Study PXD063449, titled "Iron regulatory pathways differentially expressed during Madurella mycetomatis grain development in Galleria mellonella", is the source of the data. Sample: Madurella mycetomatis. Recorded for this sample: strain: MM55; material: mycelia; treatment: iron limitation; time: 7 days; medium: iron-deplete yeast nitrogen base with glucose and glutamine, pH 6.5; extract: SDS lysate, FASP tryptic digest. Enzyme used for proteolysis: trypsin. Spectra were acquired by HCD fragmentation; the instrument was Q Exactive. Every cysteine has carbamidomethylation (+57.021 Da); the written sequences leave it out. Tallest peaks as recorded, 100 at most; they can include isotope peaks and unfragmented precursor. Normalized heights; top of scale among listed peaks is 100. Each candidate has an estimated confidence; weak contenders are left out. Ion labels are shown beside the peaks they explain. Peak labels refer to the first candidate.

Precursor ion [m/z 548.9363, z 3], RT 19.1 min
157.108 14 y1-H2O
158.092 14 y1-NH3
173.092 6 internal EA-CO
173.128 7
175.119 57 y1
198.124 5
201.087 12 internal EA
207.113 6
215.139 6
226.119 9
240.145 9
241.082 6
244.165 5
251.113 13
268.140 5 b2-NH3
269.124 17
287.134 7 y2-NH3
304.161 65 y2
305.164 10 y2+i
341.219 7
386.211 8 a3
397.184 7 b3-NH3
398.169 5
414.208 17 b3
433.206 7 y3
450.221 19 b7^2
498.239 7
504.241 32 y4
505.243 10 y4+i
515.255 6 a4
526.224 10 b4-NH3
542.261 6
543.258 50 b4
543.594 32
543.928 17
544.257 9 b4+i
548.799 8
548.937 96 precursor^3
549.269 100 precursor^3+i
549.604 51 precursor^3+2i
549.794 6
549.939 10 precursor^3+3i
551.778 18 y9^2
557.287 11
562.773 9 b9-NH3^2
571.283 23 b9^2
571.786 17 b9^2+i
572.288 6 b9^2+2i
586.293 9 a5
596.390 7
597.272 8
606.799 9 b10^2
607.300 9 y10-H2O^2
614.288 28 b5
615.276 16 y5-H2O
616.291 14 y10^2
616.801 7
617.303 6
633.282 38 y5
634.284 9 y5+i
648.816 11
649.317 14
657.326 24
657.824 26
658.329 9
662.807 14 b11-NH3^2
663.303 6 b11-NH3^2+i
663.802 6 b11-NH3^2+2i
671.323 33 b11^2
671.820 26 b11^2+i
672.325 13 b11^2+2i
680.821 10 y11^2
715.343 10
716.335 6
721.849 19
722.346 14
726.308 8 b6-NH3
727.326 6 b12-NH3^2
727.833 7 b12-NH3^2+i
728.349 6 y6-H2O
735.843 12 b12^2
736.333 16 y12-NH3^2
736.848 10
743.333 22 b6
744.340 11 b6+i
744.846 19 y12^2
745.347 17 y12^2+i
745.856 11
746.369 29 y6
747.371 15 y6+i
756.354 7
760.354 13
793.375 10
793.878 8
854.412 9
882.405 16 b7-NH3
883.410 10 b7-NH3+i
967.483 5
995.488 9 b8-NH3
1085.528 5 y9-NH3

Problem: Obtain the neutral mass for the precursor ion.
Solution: 1643.787 Da; that is (m/z − 1.00728) times 3.

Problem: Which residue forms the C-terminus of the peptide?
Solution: Arginine [R].

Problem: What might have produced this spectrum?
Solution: RQEEAERLEAEER (confident)

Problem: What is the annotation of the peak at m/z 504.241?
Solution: m/z 504.241 is due to y4, that is, the last 4 residues (AEER), charge 1+.

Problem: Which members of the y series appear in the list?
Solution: y1, y2, y3, y4, y5, y6, y9, y10, y11 and y12.